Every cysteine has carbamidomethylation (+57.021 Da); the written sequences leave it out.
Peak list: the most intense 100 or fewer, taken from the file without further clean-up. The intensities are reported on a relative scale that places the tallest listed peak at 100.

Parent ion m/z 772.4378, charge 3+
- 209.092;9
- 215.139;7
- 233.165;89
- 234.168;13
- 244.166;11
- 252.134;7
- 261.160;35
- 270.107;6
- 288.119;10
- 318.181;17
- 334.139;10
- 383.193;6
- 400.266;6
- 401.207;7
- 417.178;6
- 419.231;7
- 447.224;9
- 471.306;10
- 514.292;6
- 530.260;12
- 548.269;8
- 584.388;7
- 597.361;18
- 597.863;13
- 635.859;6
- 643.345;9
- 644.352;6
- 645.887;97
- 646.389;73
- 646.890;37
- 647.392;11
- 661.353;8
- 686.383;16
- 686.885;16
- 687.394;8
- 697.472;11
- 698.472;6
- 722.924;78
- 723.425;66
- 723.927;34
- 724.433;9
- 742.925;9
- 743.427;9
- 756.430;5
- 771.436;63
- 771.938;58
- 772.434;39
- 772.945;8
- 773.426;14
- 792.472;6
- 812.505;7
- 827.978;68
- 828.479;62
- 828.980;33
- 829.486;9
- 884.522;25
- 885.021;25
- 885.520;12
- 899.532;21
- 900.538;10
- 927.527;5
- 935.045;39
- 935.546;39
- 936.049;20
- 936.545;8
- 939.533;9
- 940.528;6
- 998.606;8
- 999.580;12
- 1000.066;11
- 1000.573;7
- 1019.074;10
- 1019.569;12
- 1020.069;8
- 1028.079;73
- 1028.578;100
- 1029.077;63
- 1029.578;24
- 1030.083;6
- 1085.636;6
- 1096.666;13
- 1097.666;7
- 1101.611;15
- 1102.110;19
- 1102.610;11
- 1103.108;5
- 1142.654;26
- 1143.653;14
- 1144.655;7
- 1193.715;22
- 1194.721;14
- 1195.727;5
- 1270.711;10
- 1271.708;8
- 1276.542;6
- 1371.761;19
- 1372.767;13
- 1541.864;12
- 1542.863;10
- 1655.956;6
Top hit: LFGETILGLTQGSVSDLLARPK, 0.99
Mods: none | Calculated monoisotopic mass: 2314.2896 Da | Mass error: +0.8 ppm | Bonds covered: 20 of 21 | From protein: Homeobox protein cut-like 1 (CUX1, P39880) | Observed mass: 2314.292 Da | Residues whose order the peaks leave open: P21-K22
Explained peaks:
  215.139 int. TI
  233.165 a2+
  234.168 a2+ isotope
  244.166 y2+
  261.160 b2+
  270.107 int. GET-H2O
  288.119 int. GET
  318.181 b3+
  334.139 int. FGE
  400.266 y3+
  401.207 int. GETI
  419.231 a4+
  447.224 b4+
  471.306 y4+
  530.260 b5-H2O+
  548.269 b5+
  584.388 y5+
  635.859 y12++
  643.345 b6-H2O+
  644.352 b6-H2O+ isotope
  661.353 b6+
  686.383 y13++
  686.885 y13++ isotope
  697.472 y6+
  698.472 y6+ isotope
  742.925 y14++
  743.427 y14++ isotope
  756.430 b7-H2O+
  772.434 precursor+++
  812.505 y7+
  827.978 y16++
  828.479 y16++ isotope
  828.980 y16++ 2nd isotope
  829.486 y16++ 3rd isotope
  884.522 y17++
  885.021 y17++ isotope
  885.520 y17++ 2nd isotope
  899.532 y8+
  900.538 y8+ isotope
  935.045 y18++
  935.546 y18++ isotope
  936.049 y18++ 2nd isotope
  936.545 y18++ 3rd isotope
  998.606 y9+
  1019.074 y20-H2O++
  1019.569 y20-H2O++ isotope
  1020.069 y20-H2O++ 2nd isotope
  1028.079 y20++
  1028.578 y20++ isotope
  1029.077 y20++ 2nd isotope
  1029.578 y20++ 3rd isotope
  1085.636 y10+
  1101.611 y21++
  1102.110 y21++ isotope
  1102.610 y21++ 2nd isotope
  1103.108 y21++ 3rd isotope
  1142.654 y11+
  1143.653 y11+ isotope
  1144.655 y11+ 2nd isotope
  1270.711 y12+
  1271.708 y12+ isotope
  1371.761 y13+
  1372.767 y13+ isotope
  1541.864 y15+
  1542.863 y15+ isotope

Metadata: Taxonomy: Homo sapiens. Recorded for this sample: strain: U2OS; treatment: untreated; time: 0 h; extract: His10-SUMO-2 conjugate purification (denaturing). Cleaved with trypsin. Note that fragmentation was by HCD.